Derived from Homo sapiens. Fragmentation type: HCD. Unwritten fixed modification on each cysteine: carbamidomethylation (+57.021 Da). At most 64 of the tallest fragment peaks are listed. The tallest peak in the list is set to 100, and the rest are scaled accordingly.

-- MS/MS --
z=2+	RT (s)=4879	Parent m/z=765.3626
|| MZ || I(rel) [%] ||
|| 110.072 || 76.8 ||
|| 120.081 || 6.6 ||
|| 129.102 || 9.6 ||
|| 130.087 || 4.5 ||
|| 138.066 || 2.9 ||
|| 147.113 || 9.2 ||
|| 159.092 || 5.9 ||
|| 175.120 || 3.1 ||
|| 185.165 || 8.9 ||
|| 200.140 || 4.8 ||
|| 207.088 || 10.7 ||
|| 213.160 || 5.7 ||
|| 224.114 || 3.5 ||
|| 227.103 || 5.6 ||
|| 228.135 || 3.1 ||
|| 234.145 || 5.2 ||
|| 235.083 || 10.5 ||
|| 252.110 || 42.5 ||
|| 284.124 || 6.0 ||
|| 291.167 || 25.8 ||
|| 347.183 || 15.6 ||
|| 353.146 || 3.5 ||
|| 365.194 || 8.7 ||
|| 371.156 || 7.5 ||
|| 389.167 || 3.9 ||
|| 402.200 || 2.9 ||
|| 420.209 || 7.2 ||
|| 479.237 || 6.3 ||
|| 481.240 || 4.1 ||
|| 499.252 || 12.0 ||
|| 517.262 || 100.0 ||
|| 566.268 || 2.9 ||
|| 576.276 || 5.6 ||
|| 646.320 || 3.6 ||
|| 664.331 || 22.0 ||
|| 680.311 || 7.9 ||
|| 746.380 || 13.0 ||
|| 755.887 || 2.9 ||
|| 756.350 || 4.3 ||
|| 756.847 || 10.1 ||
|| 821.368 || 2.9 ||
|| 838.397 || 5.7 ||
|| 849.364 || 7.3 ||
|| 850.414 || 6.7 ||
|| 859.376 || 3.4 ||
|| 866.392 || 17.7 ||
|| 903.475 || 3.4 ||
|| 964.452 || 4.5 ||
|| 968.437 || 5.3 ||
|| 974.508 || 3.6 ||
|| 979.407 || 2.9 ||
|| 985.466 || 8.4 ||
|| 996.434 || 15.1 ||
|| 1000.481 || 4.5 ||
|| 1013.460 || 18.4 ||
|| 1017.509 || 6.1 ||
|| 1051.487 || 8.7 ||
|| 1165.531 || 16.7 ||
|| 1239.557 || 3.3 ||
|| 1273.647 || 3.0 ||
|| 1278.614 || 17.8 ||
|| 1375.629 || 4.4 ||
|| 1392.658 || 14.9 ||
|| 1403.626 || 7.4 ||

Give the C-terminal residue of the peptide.
Residue: lysine (K).

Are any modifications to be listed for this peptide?
No, there is none to report.

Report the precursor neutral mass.
Take the m/z, subtract 1.00728, multiply what remains by 2, and you get 1528.711 Da.

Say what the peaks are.
147.11 = y1 +K, 234.15 = y2 +S, 291.17 = y3 +G, 420.21 = y4 +E, 517.26 = y5 +P, 664.33 = y6 +F, 850.41 = y7 +W, 964.45 = y8 +N, 1051.49 = y9 +S, 1165.53 = y10 +N, 1278.61 = y11 +L, 1392.66 = y12 +N, 252.11 = b2 +HN, 365.19 = b3 +L, 479.24 = b4 +N, 566.27 = b5 +S, 680.31 = b6 +N, 866.39 = b7 +W, 1013.46 = b8 +F, 1239.56 = b10 +PE, 129.10 = y1-H2O, 130.09 = y1-NH3, 402.20 = y4-H2O, 499.25 = y5-H2O, 646.32 = y6-H2O, 1375.63 = y12-NH3, 235.08 = b2-NH3, 347.18 = b3-H2O, 849.36 = b7-NH3, 996.43 = b8-NH3, 224.11 = a2, 838.40 = a7, 985.47 = a8, 756.35 = precursor-H2O 2+, 756.85 = precursor-NH3 2+, 200.14 = internal NL-CO, 227.10 = internal PE, 228.14 = internal NL, 284.12 = internal PEG, 371.16 = internal PEGS, 110.07 = Imm-H, 120.08 = Imm-F, 159.09 = Imm-W

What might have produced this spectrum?
HNLNSNWFPEGSK (99%)